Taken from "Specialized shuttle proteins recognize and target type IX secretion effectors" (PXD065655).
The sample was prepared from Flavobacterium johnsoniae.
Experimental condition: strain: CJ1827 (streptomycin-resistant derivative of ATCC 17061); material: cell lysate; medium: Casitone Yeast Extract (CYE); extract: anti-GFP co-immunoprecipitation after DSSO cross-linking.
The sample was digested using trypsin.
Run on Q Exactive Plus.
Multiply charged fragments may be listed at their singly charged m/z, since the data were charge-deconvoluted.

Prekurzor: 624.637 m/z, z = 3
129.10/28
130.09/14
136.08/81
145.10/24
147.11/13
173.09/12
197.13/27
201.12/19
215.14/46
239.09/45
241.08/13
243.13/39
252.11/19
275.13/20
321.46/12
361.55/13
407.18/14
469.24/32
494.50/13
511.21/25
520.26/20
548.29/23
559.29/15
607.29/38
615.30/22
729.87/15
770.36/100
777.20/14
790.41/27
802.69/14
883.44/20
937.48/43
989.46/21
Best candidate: M(ox)GLQLTAEEIYSINHH
Confidence: fairly confident, 90%
Other possibilities: none close
PTMs: oxidation on M1
Formula: C81H126N22O27S
Theoretical neutral mass: 1870.8883 Da
Intensity explained: 37%
Cleavage: one end was not made by the enzyme
Marked peaks:
129.10/28 [?]
130.09/14 [?]
136.08/81 [imm Y]
145.10/24 [?]
147.11/13 [?]
173.09/12 [?]
197.13/27 [?]
201.12/19 [?]
215.14/46 [?]
239.09/45 [?]
241.08/13 [?]
243.13/39 [?]
252.11/19 [?]
275.13/20 [y2-H2O]
321.46/12 [?]
361.55/13 [?]
407.18/14 [y3]
469.24/32 [?]
494.50/13 [?]
511.21/25 [?]
520.26/20 [y4]
548.29/23 [?]
559.29/15 [b5]
607.29/38 [y5]
615.30/22 [?]
729.87/15 [?]
770.36/100 [y6]
777.20/14 [?]
790.41/27 [?]
802.69/14 [?]
883.44/20 [y7]
937.48/43 [?]
989.46/21 [b9]